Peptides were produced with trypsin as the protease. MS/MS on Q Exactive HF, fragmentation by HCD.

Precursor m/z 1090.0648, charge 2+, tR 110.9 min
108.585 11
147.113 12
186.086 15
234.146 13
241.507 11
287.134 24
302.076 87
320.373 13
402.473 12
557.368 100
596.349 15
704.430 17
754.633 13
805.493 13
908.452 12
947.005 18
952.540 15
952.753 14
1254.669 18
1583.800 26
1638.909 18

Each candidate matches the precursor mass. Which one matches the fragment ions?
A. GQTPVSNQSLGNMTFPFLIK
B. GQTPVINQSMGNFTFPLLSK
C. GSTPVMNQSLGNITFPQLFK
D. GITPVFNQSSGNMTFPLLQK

The peptide is GQTPVINQSMGNFTFPLLSK (B). The counts of b and y ions that match are 4 for A, 12 for B, 1 for C and 1 for D.

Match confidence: very strong, 99%
What each peak is:
147.113	y1
186.086	b2
234.146	y2
287.134	b3
557.368	y5
596.349	b6
704.430	y6
805.493	y7
908.452	b9-NH3
947.005	y17 2+
952.540	y8
1254.669	y11
1583.800	y14